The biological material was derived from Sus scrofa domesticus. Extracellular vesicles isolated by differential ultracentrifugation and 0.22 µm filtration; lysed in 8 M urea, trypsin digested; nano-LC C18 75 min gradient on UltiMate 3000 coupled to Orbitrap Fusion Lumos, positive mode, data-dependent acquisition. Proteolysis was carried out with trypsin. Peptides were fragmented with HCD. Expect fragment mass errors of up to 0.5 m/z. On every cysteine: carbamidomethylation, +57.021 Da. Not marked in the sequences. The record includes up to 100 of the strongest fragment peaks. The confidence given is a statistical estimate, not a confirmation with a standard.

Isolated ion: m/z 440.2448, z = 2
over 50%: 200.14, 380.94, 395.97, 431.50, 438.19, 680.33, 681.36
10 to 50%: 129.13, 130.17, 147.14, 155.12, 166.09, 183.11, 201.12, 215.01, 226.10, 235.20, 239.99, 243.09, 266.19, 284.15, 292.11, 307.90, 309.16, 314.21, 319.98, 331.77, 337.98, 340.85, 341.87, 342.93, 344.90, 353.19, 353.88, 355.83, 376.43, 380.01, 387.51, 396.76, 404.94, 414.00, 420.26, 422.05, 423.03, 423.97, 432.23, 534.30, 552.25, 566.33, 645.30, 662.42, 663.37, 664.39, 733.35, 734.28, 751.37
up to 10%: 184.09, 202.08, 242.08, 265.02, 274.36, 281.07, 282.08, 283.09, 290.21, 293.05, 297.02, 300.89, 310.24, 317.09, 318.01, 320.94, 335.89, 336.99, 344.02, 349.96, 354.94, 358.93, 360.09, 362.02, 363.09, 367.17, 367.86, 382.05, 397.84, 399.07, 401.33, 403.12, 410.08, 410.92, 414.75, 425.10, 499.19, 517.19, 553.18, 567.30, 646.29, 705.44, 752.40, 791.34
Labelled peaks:
147.14: y1
284.15: y2
438.19: y4
566.33: y5
680.33: y6
340.85: y6(2+)
200.14: b2
314.21: b3
499.19: b5
733.35: b7
129.13: y1-H2O
791.34: y7-NH3
183.11: b2-NH3
297.02: b3-NH3
705.44: a7
431.50: precursor-H2O(2+)
681.36: y6 13C
Matches:
#1 AQNKGPHK	0.99
Modified residues: none; Molecular formula: C37H62N14O11; Cleavages seen: 6 of 7; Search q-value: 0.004; Neutral mass: 878.475 Da; Termini: one end was not made by the enzyme; Residues the ladder does not order: A1-Q2